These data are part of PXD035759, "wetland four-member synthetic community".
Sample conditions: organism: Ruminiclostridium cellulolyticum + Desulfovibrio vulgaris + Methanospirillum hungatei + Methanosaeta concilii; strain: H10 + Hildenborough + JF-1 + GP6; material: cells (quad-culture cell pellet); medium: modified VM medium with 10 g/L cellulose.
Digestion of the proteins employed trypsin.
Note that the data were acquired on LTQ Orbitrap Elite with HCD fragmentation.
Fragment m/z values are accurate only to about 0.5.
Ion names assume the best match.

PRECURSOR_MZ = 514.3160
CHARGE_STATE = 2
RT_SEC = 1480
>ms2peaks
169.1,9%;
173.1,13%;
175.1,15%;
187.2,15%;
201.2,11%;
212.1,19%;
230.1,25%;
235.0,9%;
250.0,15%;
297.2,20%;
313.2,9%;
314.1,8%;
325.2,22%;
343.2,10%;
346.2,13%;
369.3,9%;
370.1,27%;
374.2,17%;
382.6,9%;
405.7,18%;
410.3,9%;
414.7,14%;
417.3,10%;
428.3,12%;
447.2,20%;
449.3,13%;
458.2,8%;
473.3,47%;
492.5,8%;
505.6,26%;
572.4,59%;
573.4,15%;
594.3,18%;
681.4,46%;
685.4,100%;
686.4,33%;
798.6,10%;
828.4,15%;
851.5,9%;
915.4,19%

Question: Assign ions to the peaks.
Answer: 175.1 = y1 | 212.1 = b3-H2O | 230.1 = b3 | 325.2 = b4-H2O | 343.2 = b4 | 374.2 = y3 | 428.3 = a5 | 473.3 = y4 | 572.4 = y5 | 573.4 = y5 M+1 | 685.4 = y6 | 686.4 = y6 M+1 | 798.6 = y7

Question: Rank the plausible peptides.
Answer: GATILVVAQR - 99%

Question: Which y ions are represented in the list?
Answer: y1, y3, y4, y5, y6 and y7.

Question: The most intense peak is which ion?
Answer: Assignment for m/z 685.4: y6, i.e. the last 6 residues (LVVAQR), charge 1+.

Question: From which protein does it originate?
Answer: ABC transporter related (Ccel_1191, B8I0H3, Ruminiclostridium cellulolyticum), residues 698 to 707.

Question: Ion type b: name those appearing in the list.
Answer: b3 and b4.